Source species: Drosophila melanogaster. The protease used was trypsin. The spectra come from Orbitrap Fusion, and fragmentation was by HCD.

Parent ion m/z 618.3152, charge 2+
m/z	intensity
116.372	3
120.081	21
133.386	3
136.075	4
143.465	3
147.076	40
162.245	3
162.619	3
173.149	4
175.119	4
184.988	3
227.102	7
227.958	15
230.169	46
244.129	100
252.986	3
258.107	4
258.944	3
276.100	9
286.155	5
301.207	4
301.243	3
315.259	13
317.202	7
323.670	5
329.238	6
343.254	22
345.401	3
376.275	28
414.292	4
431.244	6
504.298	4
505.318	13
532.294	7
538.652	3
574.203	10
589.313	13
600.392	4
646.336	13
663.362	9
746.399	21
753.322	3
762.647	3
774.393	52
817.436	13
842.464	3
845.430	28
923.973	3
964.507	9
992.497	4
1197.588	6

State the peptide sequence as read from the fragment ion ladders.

The 2+ precursor ion, m/z 618.3152, has neutral mass 1234.616 Da.

b ladder (N-terminus first), start = proton (1.007):
b1 317.202: +316.195 = S with the terminal +229.16
b2 431.244: +114.042 = N
b3 532.294: +101.050 = T
b4 589.313: +57.019 = G
b5 646.336: +57.023 = G
b6 774.393: +128.057 = Q
b7 845.430: +71.037 = A
b8 992.497: +147.067 = F
The last b ion falls 225.12 short of MH+ minus water, which corresponds to possibly P + Q

Reading, N- to C-terminus: (+229.16)-SNTGGQAF(225.12 Da) (unresolved stretches are given as masses).

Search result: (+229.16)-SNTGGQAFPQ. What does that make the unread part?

Gap 225.12 -> PQ (225.111)
Peptide mass: 1234.615 Da (calculated).

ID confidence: high
Fragment ions:
m/z 120.081: imm. F
m/z 147.076: y1
m/z 227.102: y2-NH3
m/z 230.169: whole tag
m/z 244.129: y2
m/z 317.202: b1
m/z 431.244: b2
m/z 504.298: a3
m/z 532.294: b3
m/z 589.313: b4
m/z 646.336: b5
m/z 746.399: a6
m/z 774.393: b6
m/z 817.436: a7
m/z 845.430: b7
m/z 964.507: a8
m/z 992.497: b8